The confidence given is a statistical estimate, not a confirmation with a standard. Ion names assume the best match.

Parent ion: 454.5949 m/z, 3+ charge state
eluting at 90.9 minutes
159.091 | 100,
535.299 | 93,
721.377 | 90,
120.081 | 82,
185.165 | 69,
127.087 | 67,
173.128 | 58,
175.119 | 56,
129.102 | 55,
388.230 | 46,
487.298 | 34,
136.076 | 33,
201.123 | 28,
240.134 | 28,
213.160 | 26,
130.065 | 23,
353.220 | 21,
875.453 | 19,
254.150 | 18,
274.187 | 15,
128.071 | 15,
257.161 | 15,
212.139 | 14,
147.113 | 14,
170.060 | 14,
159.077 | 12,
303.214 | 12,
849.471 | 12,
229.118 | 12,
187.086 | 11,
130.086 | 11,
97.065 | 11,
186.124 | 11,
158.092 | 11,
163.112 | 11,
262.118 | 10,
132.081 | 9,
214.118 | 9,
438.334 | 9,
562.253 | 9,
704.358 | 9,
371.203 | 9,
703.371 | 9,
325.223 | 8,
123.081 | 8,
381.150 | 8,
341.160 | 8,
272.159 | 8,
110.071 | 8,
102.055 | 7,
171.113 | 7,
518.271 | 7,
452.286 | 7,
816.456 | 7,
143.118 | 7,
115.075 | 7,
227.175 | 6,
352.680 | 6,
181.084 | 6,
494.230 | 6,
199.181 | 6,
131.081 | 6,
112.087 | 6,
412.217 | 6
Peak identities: Imm-R-NH3 112.087, Imm-F 120.081, int(GT-CO) 131.081, int(LG-CO) 143.118, y1-NH3 158.092, int(GT) 159.077, Imm-W 159.091, int(LG) 171.113, int(TV-CO) 173.128, y1 175.119, int(NV-CO) 186.124, int(TV) 201.123, int(NV) 214.118, int(LGT-H2O) 254.150, y2-NH3 257.161, int(FN) 262.118, int(LGT) 272.159, y2 274.187, y5-NH3²⁺ 352.680, y3-NH3 371.203, y3 388.230, y4-NH3 518.271, y4 535.299, y5-NH3 704.358, y5 721.377, y6 849.471
Proposed peptide: [Carbamyl]-VLGTVKWFNVR
Confidence: 65%
Other possibilities: VLGTVK[Carbamyl]WFNVR (prob. 35%)
The site of the modification is ambiguous.

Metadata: Sampled organism(s): Homo sapiens. The protease here was trypsin. Dissociation method: HCD.